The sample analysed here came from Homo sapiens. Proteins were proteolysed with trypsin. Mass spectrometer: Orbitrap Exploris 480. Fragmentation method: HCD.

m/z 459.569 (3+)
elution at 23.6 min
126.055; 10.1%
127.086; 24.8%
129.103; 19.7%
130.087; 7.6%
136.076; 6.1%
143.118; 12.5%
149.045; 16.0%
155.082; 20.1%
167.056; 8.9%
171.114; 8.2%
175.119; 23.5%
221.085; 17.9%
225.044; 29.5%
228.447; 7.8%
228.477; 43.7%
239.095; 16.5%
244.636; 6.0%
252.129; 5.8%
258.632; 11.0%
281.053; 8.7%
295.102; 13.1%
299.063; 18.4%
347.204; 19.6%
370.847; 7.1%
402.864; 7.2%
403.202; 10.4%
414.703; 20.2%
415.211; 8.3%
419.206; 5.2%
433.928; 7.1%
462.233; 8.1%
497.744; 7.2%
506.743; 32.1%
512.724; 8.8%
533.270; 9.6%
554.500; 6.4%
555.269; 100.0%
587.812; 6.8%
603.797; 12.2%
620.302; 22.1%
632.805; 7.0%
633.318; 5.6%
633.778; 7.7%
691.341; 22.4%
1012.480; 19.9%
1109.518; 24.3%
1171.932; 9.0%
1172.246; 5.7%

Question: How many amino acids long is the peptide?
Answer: The peptide is 14 residues long.

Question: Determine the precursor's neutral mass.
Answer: First m/z − 1.00728, then × 3: 1375.685 Da.

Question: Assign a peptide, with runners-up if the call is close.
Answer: LGPPPSHASADATR (prob. 0.99)

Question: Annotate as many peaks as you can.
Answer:
- 127.086: internal GP-CO
- 143.118: a2
- 155.082: internal GP
- 171.114: b2
- 175.119: y1
- 347.204: y3
- 414.703: y8(2+)
- 419.206: internal PPSH
- 462.233: y4
- 497.744: y10-H2O(2+)
- 506.743: y10(2+)
- 533.270: y5
- 555.269: y11(2+)
- 603.797: y12(2+)
- 620.302: y6
- 691.341: y7
- 1012.480: y10
- 1109.518: y11